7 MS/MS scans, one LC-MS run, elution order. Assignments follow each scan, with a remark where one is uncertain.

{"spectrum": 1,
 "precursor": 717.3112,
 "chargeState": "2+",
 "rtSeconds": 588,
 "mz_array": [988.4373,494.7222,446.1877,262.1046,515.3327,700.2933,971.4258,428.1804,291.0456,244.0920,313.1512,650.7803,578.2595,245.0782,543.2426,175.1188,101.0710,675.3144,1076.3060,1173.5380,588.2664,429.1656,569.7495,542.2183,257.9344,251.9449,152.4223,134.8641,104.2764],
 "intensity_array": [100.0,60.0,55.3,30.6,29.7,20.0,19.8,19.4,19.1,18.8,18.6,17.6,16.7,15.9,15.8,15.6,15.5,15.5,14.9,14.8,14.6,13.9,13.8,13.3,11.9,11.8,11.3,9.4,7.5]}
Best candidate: GGQAHHGTQNPSQD
Confidence in the match: 90%
Calculated monoisotopic mass: 1432.6080 Da; Precursor error: -0.1 ppm; Intensity explained: 64%; Taxon: Homo sapiens; Neutral mass: 1432.608 Da
Assignments: y2 = 262.1046; y4 = 446.1877; b6 = 588.2664; b10 = 988.4373; b10++ = 494.7222; b11++ = 543.2426; y2-H2O = 244.0920; y2-NH3 = 245.0782; y4-H2O = 428.1804; y4-NH3 = 429.1656; y5-H2O = 542.2183; b12-NH3++ = 578.2595; int PSQ = 313.1512; imm(Q) = 101.0710

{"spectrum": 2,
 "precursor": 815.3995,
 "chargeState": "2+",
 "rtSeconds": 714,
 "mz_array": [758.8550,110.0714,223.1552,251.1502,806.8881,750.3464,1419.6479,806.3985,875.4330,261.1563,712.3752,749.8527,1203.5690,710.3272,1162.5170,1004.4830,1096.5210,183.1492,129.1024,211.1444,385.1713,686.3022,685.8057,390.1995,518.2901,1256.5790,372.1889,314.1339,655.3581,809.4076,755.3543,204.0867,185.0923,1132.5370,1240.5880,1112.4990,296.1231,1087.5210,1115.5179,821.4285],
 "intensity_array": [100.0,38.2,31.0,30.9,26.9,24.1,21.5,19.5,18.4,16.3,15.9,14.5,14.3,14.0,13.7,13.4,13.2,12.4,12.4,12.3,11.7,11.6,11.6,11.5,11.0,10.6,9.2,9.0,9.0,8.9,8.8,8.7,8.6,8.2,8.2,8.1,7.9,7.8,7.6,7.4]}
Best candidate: IPSQ(deam)AQEYGHKENK
Confidence in the match: 95%
Calculated monoisotopic mass: 1628.7794 Da; Precursor error: +3.1 ppm; Intensity explained: 76%; Taxon: Homo sapiens; Neutral mass: 1628.784 Da
Assignments: y2 = 261.1563; y3 = 390.1995; y4 = 518.2901; y5 = 655.3581; y6 = 712.3752; y7 = 875.4330; y8 = 1004.4830; y9 = 1132.5370; y10 = 1203.5690; y12 = 1419.6479; y12++ = 710.3272; y13++ = 758.8550; b2 = 211.1444; b7 = 755.3543; b10 = 1112.4990; b11 = 1240.5880; y1-H2O = 129.1024; y3-H2O = 372.1889; y9-NH3 = 1115.5179; y13-H2O++ = 749.8527; y13-NH3++ = 750.3464; a2 = 183.1492; p-H2O++ = 806.3985; p-NH3++ = 806.8881; int PS = 185.0923; int PSQ(deam)-H2O = 296.1231; int PSQ(deam) = 314.1339; int PSQ(deam)A = 385.1713; imm(H) = 110.0714

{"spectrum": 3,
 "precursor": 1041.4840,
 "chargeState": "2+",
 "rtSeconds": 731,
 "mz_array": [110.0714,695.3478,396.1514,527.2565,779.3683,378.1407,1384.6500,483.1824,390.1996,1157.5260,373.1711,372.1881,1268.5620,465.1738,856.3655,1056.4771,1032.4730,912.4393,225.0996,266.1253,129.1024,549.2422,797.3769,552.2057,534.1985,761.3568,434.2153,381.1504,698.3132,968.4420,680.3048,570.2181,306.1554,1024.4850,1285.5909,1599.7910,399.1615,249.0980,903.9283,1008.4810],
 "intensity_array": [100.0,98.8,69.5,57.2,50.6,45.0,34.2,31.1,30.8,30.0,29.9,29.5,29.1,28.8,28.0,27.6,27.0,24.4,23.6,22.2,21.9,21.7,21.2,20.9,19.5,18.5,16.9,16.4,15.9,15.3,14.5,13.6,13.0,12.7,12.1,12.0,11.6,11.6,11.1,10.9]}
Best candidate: no reliable match
Neutral mass: 2080.953 Da

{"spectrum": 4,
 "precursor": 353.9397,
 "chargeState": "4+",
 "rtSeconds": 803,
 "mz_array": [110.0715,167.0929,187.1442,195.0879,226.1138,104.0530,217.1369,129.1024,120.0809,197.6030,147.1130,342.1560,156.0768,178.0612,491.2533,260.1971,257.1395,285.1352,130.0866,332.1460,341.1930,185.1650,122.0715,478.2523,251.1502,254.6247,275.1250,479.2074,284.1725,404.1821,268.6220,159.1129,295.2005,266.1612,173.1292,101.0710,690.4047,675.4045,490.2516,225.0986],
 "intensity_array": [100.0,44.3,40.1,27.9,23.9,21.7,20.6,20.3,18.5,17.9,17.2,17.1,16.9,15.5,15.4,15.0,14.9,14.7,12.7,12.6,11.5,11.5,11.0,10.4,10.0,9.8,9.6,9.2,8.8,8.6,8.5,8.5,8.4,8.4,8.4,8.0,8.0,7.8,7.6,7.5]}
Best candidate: GHFHMIVIH(cam)HK
Confidence in the match: 65%
Not ruled out: GHFHMIVIHH(cam)K (5%)
The doubt is over which residue is modified.
Neutral mass: 1411.730 Da
Assignments (top candidate): y1 = 147.1130; y2 = 284.1725; y3 = 478.2523; y5 = 690.4047; b2 = 195.0879; b3 = 342.1560; y1-H2O = 129.1024; y1-NH3 = 130.0866; y2-H2O = 266.1612; a2 = 167.0929; int HF-CO = 257.1395; int HF = 285.1352; int H(cam)H = 332.1460; imm(M) = 104.0530; imm(H) = 110.0715; imm(F) = 120.0809

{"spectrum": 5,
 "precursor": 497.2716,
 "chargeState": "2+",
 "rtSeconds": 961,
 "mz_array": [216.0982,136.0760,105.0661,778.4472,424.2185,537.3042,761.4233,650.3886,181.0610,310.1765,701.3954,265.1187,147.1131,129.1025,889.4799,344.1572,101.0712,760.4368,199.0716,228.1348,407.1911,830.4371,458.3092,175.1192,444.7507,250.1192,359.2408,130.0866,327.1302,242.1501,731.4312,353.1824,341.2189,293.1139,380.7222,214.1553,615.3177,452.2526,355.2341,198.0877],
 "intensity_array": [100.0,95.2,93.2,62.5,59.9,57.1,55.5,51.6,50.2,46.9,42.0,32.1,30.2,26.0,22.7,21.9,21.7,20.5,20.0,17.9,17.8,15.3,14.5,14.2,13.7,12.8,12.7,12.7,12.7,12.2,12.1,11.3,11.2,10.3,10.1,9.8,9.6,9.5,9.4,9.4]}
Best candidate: SQQLLNYK
Confidence in the match: 99%
Calculated monoisotopic mass: 992.5291 Da; Precursor error: -0.5 ppm; Intensity explained: 67%; Taxon: Homo sapiens; Neutral mass: 992.529 Da
Assignments: y1 = 147.1131; y2 = 310.1765; y3 = 424.2185; y4 = 537.3042; y5 = 650.3886; y6 = 778.4472; b2 = 216.0982; b3 = 344.1572; y1-H2O = 129.1025; y1-NH3 = 130.0866; y3-NH3 = 407.1911; y6-NH3 = 761.4233; y7-NH3 = 889.4799; b2-H2O = 198.0877; b2-NH3 = 199.0716; b3-NH3 = 327.1302; int QL-CO = 214.1553; int LN = 228.1348; int QL = 242.1501; int LLN = 341.2189; int QLL = 355.2341; imm(Q) = 101.0712; imm(Y) = 136.0760

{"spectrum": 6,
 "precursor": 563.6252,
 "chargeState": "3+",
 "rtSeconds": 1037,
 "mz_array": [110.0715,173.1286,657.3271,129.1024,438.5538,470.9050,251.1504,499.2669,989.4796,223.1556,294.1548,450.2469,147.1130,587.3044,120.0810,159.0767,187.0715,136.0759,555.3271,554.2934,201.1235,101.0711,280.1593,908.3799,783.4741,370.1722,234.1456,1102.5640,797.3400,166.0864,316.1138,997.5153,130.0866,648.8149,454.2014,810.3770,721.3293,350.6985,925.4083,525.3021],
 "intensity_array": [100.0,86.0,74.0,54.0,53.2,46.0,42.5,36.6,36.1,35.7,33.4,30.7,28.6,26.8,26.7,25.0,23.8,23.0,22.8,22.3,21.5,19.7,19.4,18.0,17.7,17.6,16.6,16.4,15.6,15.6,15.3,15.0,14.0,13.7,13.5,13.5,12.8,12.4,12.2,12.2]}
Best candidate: HLAQHLNNDRNPLF
Confidence in the match: 90%
Calculated monoisotopic mass: 1687.8543 Da; Precursor error: -0.3 ppm; Intensity explained: 42%; Taxon: Homo sapiens; Neutral mass: 1687.854 Da
Assignments: y1 = 166.0864; y8 = 989.4796; y9 = 1102.5640; b2 = 251.1504; b4 = 450.2469; b5 = 587.3044; b5++ = 294.1548; b6++ = 350.6985; b11++ = 657.3271; b11-NH3++ = 648.8149; a2 = 223.1556; imm(Q) = 101.0711; imm(H) = 110.0715; imm(F) = 120.0810

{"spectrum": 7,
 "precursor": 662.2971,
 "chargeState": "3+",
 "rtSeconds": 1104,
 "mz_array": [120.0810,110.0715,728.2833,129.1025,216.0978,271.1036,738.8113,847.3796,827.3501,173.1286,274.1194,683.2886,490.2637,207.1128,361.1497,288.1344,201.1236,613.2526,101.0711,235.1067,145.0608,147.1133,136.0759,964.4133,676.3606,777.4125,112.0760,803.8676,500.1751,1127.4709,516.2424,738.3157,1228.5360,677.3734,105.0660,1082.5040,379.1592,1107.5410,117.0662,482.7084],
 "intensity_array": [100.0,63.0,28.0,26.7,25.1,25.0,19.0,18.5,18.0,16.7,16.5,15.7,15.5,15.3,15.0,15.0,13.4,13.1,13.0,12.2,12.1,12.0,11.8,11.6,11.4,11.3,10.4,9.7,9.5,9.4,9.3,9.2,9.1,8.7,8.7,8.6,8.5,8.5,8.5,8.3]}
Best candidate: GSFSIQHTYHVDINDHD
Confidence in the match: 99%
Calculated monoisotopic mass: 1983.8711 Da; Precursor error: -0.8 ppm; Intensity explained: 75%; Taxon: Homo sapiens; Neutral mass: 1983.869 Da
Assignments: y2 = 271.1036; y4 = 500.1751; y5 = 613.2526; y6 = 728.2833; y7 = 827.3501; y8 = 964.4133; y8++ = 482.7084; y9 = 1127.4709; y10 = 1228.5360; y11++ = 683.2886; y13++ = 803.8676; y14++ = 847.3796; b2 = 145.0608; b4 = 379.1592; y12-H2O++ = 738.3157; y12-NH3++ = 738.8113; b3-H2O = 274.1194; b4-H2O = 361.1497; a2 = 117.0662; int SI-CO = 173.1286; int SI = 201.1236; int SF-CO = 207.1128; int SF = 235.1067; imm(Q) = 101.0711; imm(H) = 110.0715; imm(F) = 120.0810; imm(Y) = 136.0759

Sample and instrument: Biological source: Homo sapiens. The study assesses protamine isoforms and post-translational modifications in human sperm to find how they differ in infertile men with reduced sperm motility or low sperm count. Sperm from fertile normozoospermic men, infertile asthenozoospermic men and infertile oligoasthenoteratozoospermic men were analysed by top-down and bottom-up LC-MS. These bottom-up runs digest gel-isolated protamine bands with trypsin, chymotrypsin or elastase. Conditions of this sample: material: sperm; extract: acid-extracted protamines, gel bands of protamine 1 and 2. Digestion: trypsin. Spectra from Orbitrap Fusion Lumos.